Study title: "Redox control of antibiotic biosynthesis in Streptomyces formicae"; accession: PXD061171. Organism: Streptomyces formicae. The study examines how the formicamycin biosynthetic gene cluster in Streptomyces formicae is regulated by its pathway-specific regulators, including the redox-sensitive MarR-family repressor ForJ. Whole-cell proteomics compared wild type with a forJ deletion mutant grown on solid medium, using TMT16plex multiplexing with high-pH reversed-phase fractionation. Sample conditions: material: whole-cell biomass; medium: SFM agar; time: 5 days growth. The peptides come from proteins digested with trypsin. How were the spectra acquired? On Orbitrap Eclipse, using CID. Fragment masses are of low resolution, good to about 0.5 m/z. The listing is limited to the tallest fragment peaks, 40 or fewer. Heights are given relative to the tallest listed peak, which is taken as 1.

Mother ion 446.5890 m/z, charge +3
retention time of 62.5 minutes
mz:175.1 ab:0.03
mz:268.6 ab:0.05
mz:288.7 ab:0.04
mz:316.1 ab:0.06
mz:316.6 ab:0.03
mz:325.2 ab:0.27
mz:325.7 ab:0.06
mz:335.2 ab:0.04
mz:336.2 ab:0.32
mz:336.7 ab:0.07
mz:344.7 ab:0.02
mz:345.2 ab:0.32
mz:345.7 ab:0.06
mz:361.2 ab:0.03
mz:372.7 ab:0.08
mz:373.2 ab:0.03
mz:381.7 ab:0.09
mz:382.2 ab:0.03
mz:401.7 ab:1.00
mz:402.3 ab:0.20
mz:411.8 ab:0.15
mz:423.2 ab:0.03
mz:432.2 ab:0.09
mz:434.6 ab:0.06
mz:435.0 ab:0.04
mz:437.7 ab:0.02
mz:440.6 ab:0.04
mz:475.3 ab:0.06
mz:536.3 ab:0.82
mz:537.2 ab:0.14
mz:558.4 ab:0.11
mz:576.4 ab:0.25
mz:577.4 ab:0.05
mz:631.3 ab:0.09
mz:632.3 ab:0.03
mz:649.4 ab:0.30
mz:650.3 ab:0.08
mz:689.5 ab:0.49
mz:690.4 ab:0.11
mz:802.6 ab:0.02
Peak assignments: y1 +R = 175.1, y2 +C[+57.0215] = 335.2, y4 +SN = 536.3, y4++ = 268.6, y5 +L = 649.4, y5++ = 325.2, y6++ +I = 381.7, b2 +[+304.2071]-AV = 475.3, b3 +T = 576.4, b4 +I = 689.5, b4++ = 345.2, b5 +L = 802.6, b5++ = 401.7, y5-H2O = 631.3, y6-H2O++ = 372.7, b3-H2O = 558.4, b4-H2O++ = 336.2, y7++ or y3-NH3 = 432.2, y4 13C = 537.2, b3 13C = 577.4, y5 13C = 650.3, b4 13C = 690.4
Ranking:
* [+304.2071]-AVTILSNC[+57.0215]R - confident, 99%
Elemental formula: C50[13C]7H101N15[15N]2O17S
Explained intensity: 83%
Backbone bonds with an ion: 6 of 8
Source protein: O-methyltransferase, family 2 (KY5_6801, A0A291QJB7)
Measured neutral mass: 1336.745 Da
Residues the ladder does not order: A1-V2, S6-N7